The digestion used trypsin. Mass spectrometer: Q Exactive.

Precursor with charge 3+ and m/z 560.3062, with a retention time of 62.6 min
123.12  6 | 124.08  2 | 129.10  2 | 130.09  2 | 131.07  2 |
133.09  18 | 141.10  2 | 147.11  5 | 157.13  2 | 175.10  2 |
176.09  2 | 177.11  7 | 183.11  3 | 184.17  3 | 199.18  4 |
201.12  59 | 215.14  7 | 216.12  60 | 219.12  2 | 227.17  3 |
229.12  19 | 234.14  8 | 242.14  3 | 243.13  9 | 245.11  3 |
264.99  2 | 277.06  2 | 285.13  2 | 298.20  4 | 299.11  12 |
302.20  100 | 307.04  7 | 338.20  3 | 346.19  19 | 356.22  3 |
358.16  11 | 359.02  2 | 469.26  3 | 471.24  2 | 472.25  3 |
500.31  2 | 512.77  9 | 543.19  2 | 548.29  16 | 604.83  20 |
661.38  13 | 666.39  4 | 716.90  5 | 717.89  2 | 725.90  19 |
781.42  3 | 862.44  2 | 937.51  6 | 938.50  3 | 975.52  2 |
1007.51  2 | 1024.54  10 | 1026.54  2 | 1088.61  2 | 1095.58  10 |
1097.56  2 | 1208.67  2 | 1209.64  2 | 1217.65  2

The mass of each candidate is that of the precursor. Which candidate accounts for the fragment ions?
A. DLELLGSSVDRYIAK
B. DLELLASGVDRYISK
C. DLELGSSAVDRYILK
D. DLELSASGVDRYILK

Answer: B, DLELLASGVDRYISK. For the b and y ions, the match counts are 10 for A, 17 for B, 8 for C and 8 for D.

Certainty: 99%
Peak assignments: 147.11 [y1+] | 234.14 [y2+] | 666.39 [y5+] | 781.42 [y6+] | 937.51 [y8+] | 469.26 [y8++] | 1024.54 [y9+] | 512.77 [y9++] | 1095.58 [y10+] | 548.29 [y10++] | 1208.67 [y11+] | 604.83 [y11++] | 661.38 [y12++] | 725.90 [y13++] | 229.12 [b2+] | 358.16 [b3+] | 471.24 [b4+] | 129.10 [y1-H2O+] | 130.09 [y1-NH3+] | 1007.51 [y9-NH3+] | 716.90 [y13-H2O++] | 201.12 [a2+] | 199.18 [LL-CO internal] | 215.14 [LE-CO internal] | 227.17 [LL internal] | 243.13 [LE internal] | 338.20 [LEL-H2O internal] | 356.22 [LEL internal]